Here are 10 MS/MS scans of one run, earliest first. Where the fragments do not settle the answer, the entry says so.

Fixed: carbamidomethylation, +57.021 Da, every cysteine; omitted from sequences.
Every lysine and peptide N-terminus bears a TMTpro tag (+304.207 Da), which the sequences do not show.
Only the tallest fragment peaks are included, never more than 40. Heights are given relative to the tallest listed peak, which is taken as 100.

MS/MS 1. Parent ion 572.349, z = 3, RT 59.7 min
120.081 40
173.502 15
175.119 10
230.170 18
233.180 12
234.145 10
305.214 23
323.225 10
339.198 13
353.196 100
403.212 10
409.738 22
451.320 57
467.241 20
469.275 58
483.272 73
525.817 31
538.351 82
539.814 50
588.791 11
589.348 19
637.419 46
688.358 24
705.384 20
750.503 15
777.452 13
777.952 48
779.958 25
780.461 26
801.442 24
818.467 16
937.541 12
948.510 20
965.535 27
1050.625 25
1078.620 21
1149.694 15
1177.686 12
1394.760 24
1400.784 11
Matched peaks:
m/z 451.320: y(1)+
m/z 538.351: y(2)+
m/z 637.419: y(3)+
m/z 750.503: y(4)+
m/z 705.384: b(3)+
m/z 353.196: b(3)++
m/z 818.467: b(4)+
m/z 409.738: b(4)++
m/z 965.535: b(5)+
m/z 483.272: b(5)++
m/z 1078.620: b(6)+
m/z 539.814: b(6)++
m/z 1177.686: b(7)+
m/z 589.348: b(7)++
m/z 688.358: b(3)-NH3+
m/z 801.442: b(4)-NH3+
m/z 948.510: b(5)-NH3+
m/z 937.541: a(5)+
m/z 1050.625: a(6)+
m/z 1149.694: a(7)+
m/z 120.081: immonium F
m/z 305.214: intact tag
Peptide call: REDLFIVSK
Reliability: low, 60%
Lower-ranked matches: RDELFIVSK (very low, 30%)

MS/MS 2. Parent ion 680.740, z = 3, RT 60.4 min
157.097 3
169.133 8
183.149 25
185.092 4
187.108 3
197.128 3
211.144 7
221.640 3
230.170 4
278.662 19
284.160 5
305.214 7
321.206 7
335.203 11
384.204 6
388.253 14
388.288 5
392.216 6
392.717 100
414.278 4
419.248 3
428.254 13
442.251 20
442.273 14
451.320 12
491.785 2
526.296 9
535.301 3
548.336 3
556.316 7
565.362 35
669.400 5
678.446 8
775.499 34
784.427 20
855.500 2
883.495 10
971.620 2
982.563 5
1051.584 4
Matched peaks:
m/z 451.320: y(1)+
m/z 565.362: y(2)+
m/z 678.446: y(3)+
m/z 775.499: y(4)+
m/z 388.253: y(4)++
m/z 971.620: y(6)+
m/z 442.273: b(1)+
m/z 221.640: b(1)++
m/z 556.316: b(2)+
m/z 278.662: b(2)++
m/z 669.400: b(3)+
m/z 335.203: b(3)++
m/z 784.427: b(4)+
m/z 392.717: b(4)++
m/z 883.495: b(5)+
m/z 442.251: b(5)++
m/z 982.563: b(6)+
m/z 491.785: b(6)++
m/z 535.301: b(7)++
m/z 548.336: y(2)-NH3+
m/z 384.204: b(4)-NH3++
m/z 1051.584: b(7)-H2O+
m/z 526.296: b(7)-H2O++
m/z 414.278: a(1)+
m/z 855.500: a(5)+
m/z 157.097: internal SP-CO
m/z 169.133: internal PV-CO
m/z 183.149: internal PI-CO
m/z 185.092: internal SP
m/z 187.108: internal VS
m/z 197.128: internal PV
m/z 211.144: internal PI
m/z 284.160: internal VSP
m/z 305.214: intact tag
Peptide call: HNLDVVSPVPINK
Reliability: very high, 99%
Lower-ranked matches: none close
Backbone bonds with an ion: 11 of 12; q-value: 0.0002; Protein: Rho GTPase-activating protein 5 (Arhgap5, A6HBI5); Species: Rattus norvegicus; Order taken from the database: P8-V9

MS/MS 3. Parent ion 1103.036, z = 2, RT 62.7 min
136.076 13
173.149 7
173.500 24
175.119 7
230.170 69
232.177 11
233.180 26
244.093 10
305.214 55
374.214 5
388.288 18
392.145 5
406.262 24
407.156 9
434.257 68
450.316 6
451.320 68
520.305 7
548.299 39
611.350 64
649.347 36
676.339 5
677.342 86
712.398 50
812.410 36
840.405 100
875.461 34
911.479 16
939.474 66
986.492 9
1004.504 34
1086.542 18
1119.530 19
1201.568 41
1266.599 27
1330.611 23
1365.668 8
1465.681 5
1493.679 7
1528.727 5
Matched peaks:
m/z 451.320: y(1)+
m/z 611.350: y(2)+
m/z 712.398: y(3)+
m/z 875.461: y(4)+
m/z 1004.504: y(5)+
m/z 1119.530: y(6)+
m/z 1266.599: y(7)+
m/z 1365.668: y(8)+
m/z 1528.727: y(9)+
m/z 434.257: b(1)+
m/z 548.299: b(2)+
m/z 677.342: b(3)+
m/z 840.405: b(4)+
m/z 939.474: b(5)+
m/z 1086.542: b(6)+
m/z 1201.568: b(7)+
m/z 1330.611: b(8)+
m/z 1493.679: b(9)+
m/z 986.492: y(5)-H2O+
m/z 406.262: a(1)+
m/z 520.305: a(2)+
m/z 649.347: a(3)+
m/z 812.410: a(4)+
m/z 911.479: a(5)+
m/z 1465.681: a(9)+
m/z 244.093: internal NE
m/z 392.145: internal FDE
m/z 407.156: internal NEY
m/z 136.076: immonium Y
m/z 305.214: intact tag
Peptide call: ENEYVFDEYTCK
Reliability: very high, 99%
Lower-ranked matches: none close
Backbone bonds with an ion: 11 of 11; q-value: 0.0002; Protein: Metabotropic glutamate receptor 5 (Grm5, P31424); Species: Rattus norvegicus; Order taken from the database: none

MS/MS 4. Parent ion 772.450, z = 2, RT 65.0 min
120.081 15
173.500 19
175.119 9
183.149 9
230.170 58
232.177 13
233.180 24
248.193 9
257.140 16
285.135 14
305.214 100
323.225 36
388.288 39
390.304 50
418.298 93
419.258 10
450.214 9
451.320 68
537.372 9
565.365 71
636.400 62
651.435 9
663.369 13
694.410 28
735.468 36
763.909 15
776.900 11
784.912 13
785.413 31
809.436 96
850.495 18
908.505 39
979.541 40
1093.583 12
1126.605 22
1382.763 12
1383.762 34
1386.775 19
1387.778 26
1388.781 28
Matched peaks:
m/z 451.320: y(1)+
m/z 636.400: y(3)+
m/z 735.468: y(4)+
m/z 850.495: y(5)+
m/z 1126.605: y(7)+
m/z 418.298: b(1)+
m/z 565.365: b(2)+
m/z 694.410: b(3)+
m/z 809.436: b(4)+
m/z 908.505: b(5)+
m/z 979.541: b(6)+
m/z 1093.583: b(7)+
m/z 390.304: a(1)+
m/z 537.372: a(2)+
m/z 120.081: immonium F
m/z 305.214: intact tag
Peptide call: LFEDVANK
Reliability: very high, 99%
Lower-ranked matches: none close
Backbone bonds with an ion: 7 of 7; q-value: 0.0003; Order taken from the database: none

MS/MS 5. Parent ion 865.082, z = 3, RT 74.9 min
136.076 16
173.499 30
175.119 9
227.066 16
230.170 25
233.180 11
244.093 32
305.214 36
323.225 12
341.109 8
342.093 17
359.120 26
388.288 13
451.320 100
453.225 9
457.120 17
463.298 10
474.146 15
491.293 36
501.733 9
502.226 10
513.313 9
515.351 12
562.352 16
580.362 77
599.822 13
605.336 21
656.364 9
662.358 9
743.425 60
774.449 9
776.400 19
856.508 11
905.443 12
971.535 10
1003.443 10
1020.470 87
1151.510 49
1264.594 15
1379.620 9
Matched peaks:
m/z 451.320: y(1)+
m/z 580.362: y(2)+
m/z 743.425: y(3)+
m/z 856.508: y(4)+
m/z 971.535: y(5)+
m/z 491.293: b(1)+
m/z 605.336: b(2)+
m/z 662.358: b(3)+
m/z 776.400: b(4)+
m/z 905.443: b(5)+
m/z 1020.470: b(6)+
m/z 1151.510: b(7)+
m/z 1264.594: b(8)+
m/z 1379.620: b(9)+
m/z 562.352: y(2)-H2O+
m/z 1003.443: b(6)-NH3+
m/z 463.298: a(1)+
m/z 244.093: internal NE
m/z 341.109: internal NED-H2O
m/z 359.120: internal NED
m/z 474.146: internal DQDD
m/z 136.076: immonium Y
m/z 305.214: intact tag
Peptide call: WNGNEDMIDQDDLYEK
Reliability: very high, 99%
Lower-ranked matches: none close
Backbone bonds with an ion: 14 of 15; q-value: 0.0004; Protein: Prenylcysteine oxidase 1 (Pcyox1, Q99ML5); Species: Rattus norvegicus; Order taken from the database: Q10-D11

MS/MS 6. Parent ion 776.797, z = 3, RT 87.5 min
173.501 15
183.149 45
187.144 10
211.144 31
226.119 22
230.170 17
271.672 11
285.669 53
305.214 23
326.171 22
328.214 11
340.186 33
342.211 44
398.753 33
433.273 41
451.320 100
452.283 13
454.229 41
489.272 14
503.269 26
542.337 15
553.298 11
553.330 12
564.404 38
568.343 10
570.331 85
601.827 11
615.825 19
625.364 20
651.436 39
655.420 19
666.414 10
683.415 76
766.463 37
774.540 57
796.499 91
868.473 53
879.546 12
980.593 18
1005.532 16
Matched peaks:
m/z 451.320: y(1)+
m/z 564.404: y(2)+
m/z 651.436: y(3)+
m/z 766.463: y(4)+
m/z 879.546: y(5)+
m/z 980.593: y(6)+
m/z 433.273: b(1)+
m/z 570.331: b(2)+
m/z 285.669: b(2)++
m/z 683.415: b(3)+
m/z 342.211: b(3)++
m/z 796.499: b(4)+
m/z 398.753: b(4)++
m/z 568.343: b(7)++
m/z 625.364: b(8)++
m/z 542.337: a(2)+
m/z 655.420: a(3)+
m/z 183.149: internal IP-CO
m/z 211.144: internal IP
m/z 340.186: internal PLE
m/z 454.229: internal PLEN
m/z 553.298: internal PLENV
m/z 305.214: intact tag
Peptide call: QHIIPLENVTIDSIK
Reliability: very high, 99%
Lower-ranked matches: none close
Backbone bonds with an ion: 12 of 14; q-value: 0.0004; Protein: Pleckstrin homology domain-containing family F member 2 (Plekhf2, B1WBV4); Species: Rattus norvegicus; Order taken from the database: P5-E7

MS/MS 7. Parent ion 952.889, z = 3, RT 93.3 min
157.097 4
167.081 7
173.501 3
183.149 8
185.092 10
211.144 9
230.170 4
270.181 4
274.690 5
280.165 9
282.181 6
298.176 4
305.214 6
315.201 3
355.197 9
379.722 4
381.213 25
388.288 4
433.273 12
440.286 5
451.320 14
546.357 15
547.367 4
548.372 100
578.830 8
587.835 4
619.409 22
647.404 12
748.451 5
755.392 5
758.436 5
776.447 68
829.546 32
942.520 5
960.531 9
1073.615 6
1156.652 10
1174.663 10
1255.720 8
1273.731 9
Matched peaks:
m/z 451.320: y(1)+
m/z 548.372: y(2)+
m/z 274.690: y(2)++
m/z 619.409: y(3)+
m/z 829.546: y(5)+
m/z 433.273: b(1)+
m/z 546.357: b(2)+
m/z 647.404: b(3)+
m/z 776.447: b(4)+
m/z 960.531: b(6)+
m/z 1073.615: b(7)+
m/z 1174.663: b(8)+
m/z 1273.731: b(9)+
m/z 758.436: b(4)-H2O+
m/z 942.520: b(6)-H2O+
m/z 1156.652: b(8)-H2O+
m/z 1255.720: b(9)-H2O+
m/z 748.451: a(4)+
m/z 157.097: internal PS-CO
m/z 167.081: internal PS-H2O
m/z 183.149: internal PL-CO
m/z 185.092: internal PS
m/z 211.144: internal PL
m/z 280.165: internal PSI-H2O
m/z 282.181: internal PLA
m/z 298.176: internal PSI
m/z 355.197: internal PSIG
m/z 305.214: intact tag
Peptide call: QITEPSITVPSIGLSAEPLAPK
Reliability: very high, 99%
Lower-ranked matches: none close
Backbone bonds with an ion: 12 of 21; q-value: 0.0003; Protein: Microtubule-associated protein 2 (Map2, P15146); Species: Rattus norvegicus; Order taken from the database: P5-S6, P10-E17, P18-L19

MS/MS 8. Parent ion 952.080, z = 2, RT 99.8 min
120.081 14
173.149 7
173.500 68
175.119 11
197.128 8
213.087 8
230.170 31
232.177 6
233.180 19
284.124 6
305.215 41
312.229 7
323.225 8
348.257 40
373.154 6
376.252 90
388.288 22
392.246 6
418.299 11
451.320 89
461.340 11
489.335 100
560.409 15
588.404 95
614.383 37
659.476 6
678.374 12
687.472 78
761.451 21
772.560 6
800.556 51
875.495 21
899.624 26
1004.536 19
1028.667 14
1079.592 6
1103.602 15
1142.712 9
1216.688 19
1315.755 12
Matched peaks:
m/z 451.320: y(1)+
m/z 614.383: y(2)+
m/z 761.451: y(3)+
m/z 875.495: y(4)+
m/z 1004.536: y(5)+
m/z 1103.602: y(6)+
m/z 1216.688: y(7)+
m/z 1315.755: y(8)+
m/z 376.252: b(1)+
m/z 489.335: b(2)+
m/z 588.404: b(3)+
m/z 687.472: b(4)+
m/z 800.556: b(5)+
m/z 899.624: b(6)+
m/z 1028.667: b(7)+
m/z 1142.712: b(8)+
m/z 348.257: a(1)+
m/z 461.340: a(2)+
m/z 560.409: a(3)+
m/z 659.476: a(4)+
m/z 772.560: a(5)+
m/z 312.229: internal LVV
m/z 120.081: immonium F
m/z 305.215: intact tag
Peptide call: ALVVLVENFYK
Reliability: very high, 99%
Lower-ranked matches: none close
Backbone bonds with an ion: 10 of 10; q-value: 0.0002; Protein: Protein S100-A16 (S100a16, A6J6N9); Species: Rattus norvegicus; Order taken from the database: none

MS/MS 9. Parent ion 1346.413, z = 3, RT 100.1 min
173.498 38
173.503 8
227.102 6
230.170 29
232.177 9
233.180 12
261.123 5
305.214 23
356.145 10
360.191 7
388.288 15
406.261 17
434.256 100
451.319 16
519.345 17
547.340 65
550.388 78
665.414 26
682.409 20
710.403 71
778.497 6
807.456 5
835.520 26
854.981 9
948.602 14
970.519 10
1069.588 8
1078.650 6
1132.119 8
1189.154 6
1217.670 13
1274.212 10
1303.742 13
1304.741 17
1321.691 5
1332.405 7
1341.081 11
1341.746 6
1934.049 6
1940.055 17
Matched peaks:
m/z 550.388: y(2)+
m/z 665.414: y(3)+
m/z 778.497: y(4)+
m/z 835.520: y(5)+
m/z 948.602: y(6)+
m/z 1303.742: y(9)+
m/z 434.256: b(1)+
m/z 547.340: b(2)+
m/z 710.403: b(3)+
m/z 807.456: b(4)+
m/z 970.519: b(5)+
m/z 1069.588: b(6)+
m/z 854.981: b(11)++
m/z 1132.119: b(16)++
m/z 406.261: a(1)+
m/z 519.345: a(2)+
m/z 682.409: a(3)+
m/z 227.102: internal PE
m/z 261.123: internal YP
m/z 356.145: internal PEE
m/z 360.191: internal PYV
m/z 305.214: intact tag
m/z 1304.741: y(9)+ isotope
Peptide call: EIYPYVIQELRPTLNELGISTPEELGLDKV
Reliability: high, 90%
Lower-ranked matches: none close
Backbone bonds with an ion: 14 of 29; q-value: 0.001; Order taken from the database: I7-R11, P12-E16, L17-T21, P22-E24, K29-V30

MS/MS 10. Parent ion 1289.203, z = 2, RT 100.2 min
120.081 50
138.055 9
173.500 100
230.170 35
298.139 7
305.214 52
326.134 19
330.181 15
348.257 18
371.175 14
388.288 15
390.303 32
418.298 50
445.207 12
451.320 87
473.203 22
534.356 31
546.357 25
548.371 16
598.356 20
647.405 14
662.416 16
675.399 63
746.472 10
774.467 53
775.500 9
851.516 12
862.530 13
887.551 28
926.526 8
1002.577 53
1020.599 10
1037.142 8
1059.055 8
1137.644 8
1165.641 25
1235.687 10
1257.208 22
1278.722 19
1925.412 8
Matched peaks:
m/z 451.320: y(1)+
m/z 598.356: y(2)+
m/z 926.526: y(5)+
m/z 418.298: b(1)+
m/z 546.357: b(2)+
m/z 675.399: b(3)+
m/z 774.467: b(4)+
m/z 887.551: b(5)+
m/z 1002.577: b(6)+
m/z 1165.641: b(7)+
m/z 1278.722: b(8)+
m/z 534.356: y(2)-CH4SO+
m/z 662.416: y(3)-CH4SO+
m/z 775.500: y(4)-CH4SO+
m/z 862.530: y(5)-CH4SO+
m/z 1020.599: y(7)-CH4SO+
m/z 1235.687: y(9)-CH4SO+
m/z 390.303: a(1)+
m/z 647.405: a(3)+
m/z 746.472: a(4)+
m/z 1137.644: a(7)+
m/z 1257.208: p-CH4SO++
m/z 305.214: intact tag
Peptide call: LQEVLDYLTNSASLQM[Oxidation]K
Reliability: very high, 99%
Lower-ranked matches: none close
Backbone bonds with an ion: 11 of 16; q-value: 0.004; Protein: NEDD8-activating enzyme E1 catalytic subunit (Uba3, Q99MI7); Species: Rattus norvegicus; Order taken from the database: T9-A12, S13-Q15

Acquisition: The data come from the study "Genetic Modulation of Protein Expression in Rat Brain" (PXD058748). The sample material stems from Rattus norvegicus. Enzyme: trypsin. Instrument = Orbitrap Fusion; fragmentation = HCD.